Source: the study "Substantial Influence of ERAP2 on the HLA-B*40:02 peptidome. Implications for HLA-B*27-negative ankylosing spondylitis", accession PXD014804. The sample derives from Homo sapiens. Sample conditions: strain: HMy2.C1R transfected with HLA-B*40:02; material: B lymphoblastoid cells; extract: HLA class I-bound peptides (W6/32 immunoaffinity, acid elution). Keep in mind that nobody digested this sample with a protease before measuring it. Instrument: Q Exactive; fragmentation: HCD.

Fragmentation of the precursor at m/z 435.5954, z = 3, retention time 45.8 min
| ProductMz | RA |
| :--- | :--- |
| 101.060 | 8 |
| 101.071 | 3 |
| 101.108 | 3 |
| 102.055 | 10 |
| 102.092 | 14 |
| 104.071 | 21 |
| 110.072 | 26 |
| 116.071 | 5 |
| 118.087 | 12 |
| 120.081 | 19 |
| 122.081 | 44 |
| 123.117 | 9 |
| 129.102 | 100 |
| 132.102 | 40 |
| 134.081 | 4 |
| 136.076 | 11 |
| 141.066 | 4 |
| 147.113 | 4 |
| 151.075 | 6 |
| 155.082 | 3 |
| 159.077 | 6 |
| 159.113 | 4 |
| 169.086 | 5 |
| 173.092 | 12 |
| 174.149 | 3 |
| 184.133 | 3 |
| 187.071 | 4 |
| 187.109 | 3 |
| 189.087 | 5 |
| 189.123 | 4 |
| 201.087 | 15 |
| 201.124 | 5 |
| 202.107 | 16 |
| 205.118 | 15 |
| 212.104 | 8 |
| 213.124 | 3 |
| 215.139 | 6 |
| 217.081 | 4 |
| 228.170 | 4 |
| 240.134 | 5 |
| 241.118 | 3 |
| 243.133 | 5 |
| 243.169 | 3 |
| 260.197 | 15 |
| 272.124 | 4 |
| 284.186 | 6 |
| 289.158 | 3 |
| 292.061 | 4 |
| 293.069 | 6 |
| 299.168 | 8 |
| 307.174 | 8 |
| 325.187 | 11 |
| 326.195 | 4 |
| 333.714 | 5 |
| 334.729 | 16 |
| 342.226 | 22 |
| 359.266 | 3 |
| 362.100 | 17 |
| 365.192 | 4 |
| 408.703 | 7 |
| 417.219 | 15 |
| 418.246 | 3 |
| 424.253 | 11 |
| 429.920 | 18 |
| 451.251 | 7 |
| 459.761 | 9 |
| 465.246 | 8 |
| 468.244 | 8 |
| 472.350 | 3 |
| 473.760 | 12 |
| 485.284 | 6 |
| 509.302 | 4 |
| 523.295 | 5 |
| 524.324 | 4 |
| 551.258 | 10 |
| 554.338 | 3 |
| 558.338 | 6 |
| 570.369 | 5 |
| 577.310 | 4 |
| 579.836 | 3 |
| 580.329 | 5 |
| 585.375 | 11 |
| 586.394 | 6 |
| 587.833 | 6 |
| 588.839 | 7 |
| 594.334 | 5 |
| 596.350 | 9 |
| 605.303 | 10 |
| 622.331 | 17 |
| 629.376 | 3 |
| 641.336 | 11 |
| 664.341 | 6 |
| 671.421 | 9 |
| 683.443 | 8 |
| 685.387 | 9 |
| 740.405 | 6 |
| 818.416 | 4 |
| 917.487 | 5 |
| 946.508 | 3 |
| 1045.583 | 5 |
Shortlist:
1. KELNHPNIVKL, probability 99%
Monoisotopic mass: 1303.7612 Da
Matched intensity: 34%
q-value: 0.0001
Species: Homo sapiens
Order not fixed by the main ion series: L3-H5
Fragment annotation: a1 = 101.108 | imm. E = 102.055 | imm. H = 110.072 | y1 = 132.102 | b2-H2O = 240.134 | b2-NH3 = 241.118 | y2-NH3 = 243.169 | y2 = 260.197 | internal PNI = 325.187 | y6-NH3 2+ = 333.714 | y6 2+ = 342.226 | y3 = 359.266 | internal LNH = 365.192 | b7-NH3 2+ = 408.703 | b7 2+ = 417.219 | internal PNIV = 424.253 | parent-NH3 3+ = 429.920 | b8-NH3 2+ = 465.246 | b4-NH3 = 468.244 | y4 = 472.350 | b8 2+ = 473.760 | b9 2+ = 523.295 | y9 2+ = 524.324 | y10-H2O 2+ = 579.836 | y10-NH3 2+ = 580.329 | y5 = 586.394 | y10 2+ = 588.839 | a5 = 594.334 | b5-NH3 = 605.303 | b5 = 622.331 | y6 = 683.443 | b8 = 946.508 | b9 = 1045.583